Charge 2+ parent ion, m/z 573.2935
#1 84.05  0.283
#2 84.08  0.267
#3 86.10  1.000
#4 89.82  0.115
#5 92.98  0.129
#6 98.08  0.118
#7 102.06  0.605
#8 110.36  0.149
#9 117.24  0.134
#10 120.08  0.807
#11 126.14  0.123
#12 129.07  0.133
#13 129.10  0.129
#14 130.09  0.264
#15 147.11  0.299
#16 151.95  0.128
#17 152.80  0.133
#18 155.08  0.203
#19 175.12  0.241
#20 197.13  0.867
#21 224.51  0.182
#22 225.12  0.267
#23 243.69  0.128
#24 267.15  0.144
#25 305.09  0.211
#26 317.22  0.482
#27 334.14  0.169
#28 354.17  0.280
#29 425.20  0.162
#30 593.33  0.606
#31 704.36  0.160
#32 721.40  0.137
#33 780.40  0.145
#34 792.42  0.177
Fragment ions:
  147.11 y1
  317.22 y3
  593.33 y5
  721.40 y6
  792.42 y7
  225.12 b2
  354.17 b3
  425.20 b4
  129.10 y1-H2O
  130.09 y1-NH3
  704.36 y6-NH3
  84.05 a1
  197.13 a2
  334.14 int(FEG)
  84.08 imm K-NH3
  86.10 imm L/I
  102.06 imm E
  120.08 imm F
Candidates, best first:
- [Gln->pyro-Glu]-QLEAQFEGIK (prob. 99%)
Monoisotopic mass: 1144.5764 Da
Precursor error: -3.5 ppm
Taxon: Sordaria macrospora
Precursor neutral mass: 1144.572 Da
Residues the ladder does not order: Q1-L2, F6-E7, G8-I9

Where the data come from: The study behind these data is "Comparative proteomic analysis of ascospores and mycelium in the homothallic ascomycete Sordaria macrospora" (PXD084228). The specimen is from Sordaria macrospora. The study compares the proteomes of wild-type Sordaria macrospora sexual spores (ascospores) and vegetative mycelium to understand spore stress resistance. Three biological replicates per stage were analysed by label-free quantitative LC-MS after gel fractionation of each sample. Experimental condition: genotype: wild type; medium: SWG medium. Enzymatic digestion was performed using trypsin. Fragmentation: HCD; instrument: Q Exactive HF.